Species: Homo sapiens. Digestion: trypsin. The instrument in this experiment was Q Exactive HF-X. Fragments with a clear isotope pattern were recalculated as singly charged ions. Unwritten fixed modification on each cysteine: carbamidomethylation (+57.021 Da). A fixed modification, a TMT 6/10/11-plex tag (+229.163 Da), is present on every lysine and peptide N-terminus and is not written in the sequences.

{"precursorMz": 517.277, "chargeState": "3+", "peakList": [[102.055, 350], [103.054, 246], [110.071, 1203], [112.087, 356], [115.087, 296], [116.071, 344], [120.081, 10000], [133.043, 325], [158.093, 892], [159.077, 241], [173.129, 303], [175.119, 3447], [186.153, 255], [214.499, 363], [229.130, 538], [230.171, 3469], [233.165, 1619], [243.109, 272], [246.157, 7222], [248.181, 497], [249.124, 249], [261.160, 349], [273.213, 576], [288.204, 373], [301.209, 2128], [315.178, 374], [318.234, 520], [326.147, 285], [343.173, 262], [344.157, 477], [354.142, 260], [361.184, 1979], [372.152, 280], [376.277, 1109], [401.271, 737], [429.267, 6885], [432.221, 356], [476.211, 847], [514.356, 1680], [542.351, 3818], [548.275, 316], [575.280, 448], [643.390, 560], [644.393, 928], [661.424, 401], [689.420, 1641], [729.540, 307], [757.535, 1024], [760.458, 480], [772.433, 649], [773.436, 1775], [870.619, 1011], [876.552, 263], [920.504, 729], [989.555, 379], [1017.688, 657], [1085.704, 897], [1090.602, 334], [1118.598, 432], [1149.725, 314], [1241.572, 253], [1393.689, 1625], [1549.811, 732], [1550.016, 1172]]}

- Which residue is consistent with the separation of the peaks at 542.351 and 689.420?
  The distance between the peaks is 147.069, which fits the residue mass of phenylalanine (F), 147.068.

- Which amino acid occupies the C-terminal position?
  The residue is arginine (R).

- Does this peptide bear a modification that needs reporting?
  Yes, the peptide has deamidation on N10.

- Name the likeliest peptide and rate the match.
  1) AQIFANTVDN(deam)AR [confident, 99%]

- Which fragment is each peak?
  112.09	imm. R-NH3
120.08	imm. F
158.09	y1-NH3
175.12	y1
229.13	y2-NH3
230.17	intact tag
233.17	IF-CO internal
246.16	y2
261.16	IF internal
273.21	a1
301.21	b1
343.17	y3-H2O
344.16	y3-NH3
361.18	y3
401.27	a2
429.27	b2
476.21	y4
514.36	a3
542.35	b3
575.28	y5
661.42	a4
689.42	b4
760.46	b5
1549.81	precursor